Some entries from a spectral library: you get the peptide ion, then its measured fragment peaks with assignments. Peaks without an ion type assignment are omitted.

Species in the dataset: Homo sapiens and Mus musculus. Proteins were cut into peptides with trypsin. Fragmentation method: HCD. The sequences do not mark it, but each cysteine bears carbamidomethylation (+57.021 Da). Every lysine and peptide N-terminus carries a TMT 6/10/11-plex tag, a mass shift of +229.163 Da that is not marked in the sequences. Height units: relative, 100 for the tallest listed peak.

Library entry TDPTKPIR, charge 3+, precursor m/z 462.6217
112.087 [1] Imm-R-NH3
158.092 [3] y1-NH3+
175.119 [29] y1+
183.149 [8] PI-CO internal
211.143 [4] PI internal
230.170 [32] cleaved tag
271.176 [3] y2-NH3+
303.222 [4] a1+
331.217 [7] b1+
368.229 [11] y3-NH3+
385.255 [7] y3+
422.284 [2] y5++
428.233 [2] b2-H2O+
446.244 [81] b2+
470.810 [100] y6++
492.299 [2] b5-H2O++
501.305 [17] b5++
556.364 [6] PTK internal
644.348 [2] b4+
725.482 [2] y4-NH3+
Match probability: 99%

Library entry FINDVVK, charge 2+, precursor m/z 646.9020
120.080 [6] Imm-F
230.170 [100] cleaved tag
349.244 [11] a1+
376.276 [64] y1+
377.238 [26] b1+
462.327 [3] a2+
475.343 [25] y2+
490.324 [10] b2+
574.413 [19] y3+
604.366 [5] b3+
638.390 [8] precursor-NH3++
689.438 [6] y4+
719.393 [32] b4+
803.481 [11] y5+
818.458 [17] b5+
916.558 [13] y6+
917.538 [11] b6+
Match probability: 99%

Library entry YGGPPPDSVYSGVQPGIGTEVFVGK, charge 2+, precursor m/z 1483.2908
230.169 [91] cleaved tag
365.238 [18] a1+
376.274 [27] y1+
393.232 [41] b1+
407.193 [17] PPPD internal
433.295 [85] y2+
450.255 [27] b2+
479.282 [14] a3+
507.274 [99] b3+
532.362 [43] y3+
604.326 [33] b4+
679.433 [49] y4+
778.501 [30] y5+
913.458 [100] b7+
1000.478 [22] b8+
1065.610 [31] y8+
1099.555 [32] b9+
1178.675 [10] y9+
1262.610 [22] b10+
1332.763 [73] y11+
1349.658 [9] b11+
1406.678 [12] b12+
1443.776 [11] y12-NH3+
1505.734 [19] b13+
1633.801 [17] b14+
1634.792 [19] b14+ isotope
Match probability: 99%